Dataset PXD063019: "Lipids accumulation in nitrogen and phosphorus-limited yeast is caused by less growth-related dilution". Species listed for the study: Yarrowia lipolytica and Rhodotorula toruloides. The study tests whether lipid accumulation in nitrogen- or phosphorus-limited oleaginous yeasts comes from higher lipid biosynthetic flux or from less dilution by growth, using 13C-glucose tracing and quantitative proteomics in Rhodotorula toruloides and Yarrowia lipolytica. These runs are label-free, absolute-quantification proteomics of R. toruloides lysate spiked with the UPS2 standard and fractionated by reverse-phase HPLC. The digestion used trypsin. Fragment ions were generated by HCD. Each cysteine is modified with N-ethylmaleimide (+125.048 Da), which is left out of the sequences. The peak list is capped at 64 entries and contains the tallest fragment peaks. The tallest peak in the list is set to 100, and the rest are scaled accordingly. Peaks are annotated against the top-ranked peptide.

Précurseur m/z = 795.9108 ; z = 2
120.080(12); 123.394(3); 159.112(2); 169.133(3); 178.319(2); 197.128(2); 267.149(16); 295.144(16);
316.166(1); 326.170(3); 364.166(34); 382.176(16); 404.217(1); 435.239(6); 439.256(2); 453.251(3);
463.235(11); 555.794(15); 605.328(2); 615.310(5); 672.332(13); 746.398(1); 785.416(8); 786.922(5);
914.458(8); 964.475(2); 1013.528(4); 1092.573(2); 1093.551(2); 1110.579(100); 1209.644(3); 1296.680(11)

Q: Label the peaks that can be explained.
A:
* 120.080 = imm(F)
* 169.133 = internal-VP-28
* 197.128 = internal-VP
* 267.149 = a(2)
* 295.144 = b(2)
* 326.170 = internal-PVE
* 364.166 = b(3)-18
* 382.176 = b(3)
* 404.217 = y(4)
* 439.256 = internal-PVEL
* 463.235 = b(4)-18
* 555.794 = y(11)^2
* 605.328 = y(12)^2
* 615.310 = y(6)
* 672.332 = y(7)
* 785.416 = y(8)
* 914.458 = y(9)
* 1013.528 = y(10)
* 1092.573 = y(11)-18
* 1093.551 = y(11)-17
* 1110.579 = y(11)
* 1209.644 = y(12)
* 1296.680 = y(13)

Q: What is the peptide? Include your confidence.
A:
#1 FFSVPVELGPNGAEK, 99%

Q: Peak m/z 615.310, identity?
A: m/z: 615.310 | Ion: y(6) | Description: the last 6 residues (PNGAEK), charge 1+

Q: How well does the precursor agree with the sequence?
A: Calculation gives m/z 795.9118, hence an error of -1.2 ppm.

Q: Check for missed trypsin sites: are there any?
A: No.

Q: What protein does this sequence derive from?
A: malate dehydrogenase (AAT19DRAFT_10614, A0A2S9ZZA5, Rhodotorula toruloides), residues 286 to 300 (shared; other genes: 3).